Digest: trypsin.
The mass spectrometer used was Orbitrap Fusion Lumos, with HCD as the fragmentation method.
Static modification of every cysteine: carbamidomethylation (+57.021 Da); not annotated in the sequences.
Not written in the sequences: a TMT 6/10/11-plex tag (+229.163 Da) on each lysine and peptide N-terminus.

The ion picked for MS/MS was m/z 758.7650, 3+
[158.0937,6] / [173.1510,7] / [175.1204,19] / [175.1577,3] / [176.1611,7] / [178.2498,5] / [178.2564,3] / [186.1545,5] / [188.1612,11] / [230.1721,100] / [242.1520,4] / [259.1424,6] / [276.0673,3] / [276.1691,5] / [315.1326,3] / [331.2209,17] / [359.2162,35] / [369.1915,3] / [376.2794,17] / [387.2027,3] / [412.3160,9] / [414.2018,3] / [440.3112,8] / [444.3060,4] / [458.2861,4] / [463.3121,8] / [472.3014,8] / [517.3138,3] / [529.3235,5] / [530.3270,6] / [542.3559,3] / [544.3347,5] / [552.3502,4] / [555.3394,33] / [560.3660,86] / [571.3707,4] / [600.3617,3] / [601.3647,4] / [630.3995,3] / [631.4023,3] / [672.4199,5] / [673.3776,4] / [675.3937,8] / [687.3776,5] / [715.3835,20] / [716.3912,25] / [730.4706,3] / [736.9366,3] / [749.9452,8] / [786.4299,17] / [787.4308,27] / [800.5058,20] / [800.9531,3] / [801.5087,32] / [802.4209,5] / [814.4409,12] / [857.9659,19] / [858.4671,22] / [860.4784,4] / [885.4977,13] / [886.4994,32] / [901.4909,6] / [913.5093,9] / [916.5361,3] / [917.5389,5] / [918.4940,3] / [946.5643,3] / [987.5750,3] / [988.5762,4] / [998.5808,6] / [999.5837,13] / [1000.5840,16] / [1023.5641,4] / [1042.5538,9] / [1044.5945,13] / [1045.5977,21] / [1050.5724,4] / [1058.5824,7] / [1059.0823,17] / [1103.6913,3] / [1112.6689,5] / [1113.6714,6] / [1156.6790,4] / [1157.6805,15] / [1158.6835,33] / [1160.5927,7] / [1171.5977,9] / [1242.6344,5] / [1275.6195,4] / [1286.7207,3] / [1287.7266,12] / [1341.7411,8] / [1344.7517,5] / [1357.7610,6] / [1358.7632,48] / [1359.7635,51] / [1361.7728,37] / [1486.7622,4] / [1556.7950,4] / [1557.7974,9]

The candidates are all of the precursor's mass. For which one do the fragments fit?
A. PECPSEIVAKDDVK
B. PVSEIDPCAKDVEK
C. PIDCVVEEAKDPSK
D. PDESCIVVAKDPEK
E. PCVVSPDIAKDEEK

Choice C, PIDCVVEEAKDPSK. Counting the matched b and y ions gives 1 for A, 1 for B, 16 for C, 2 for D and 1 for E.

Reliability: 99%
Peak annotations:
mz,ion
230.1721,tag ion
376.2794,y1
412.3160,a2
440.3112,b2
463.3121,y2
542.3559,y3-H2O
544.3347,int AKD
552.3502,y6++
555.3394,b3
560.3660,y3
673.3776,int EAKD
675.3937,y4
814.4409,b5
857.9659,b11++
858.4671,b11++ M+1
860.4784,y11++
913.5093,b6
1042.5538,b7
1103.6913,y6
1171.5977,b8
1242.6344,b9
1344.7517,y8-NH3
1361.7728,y8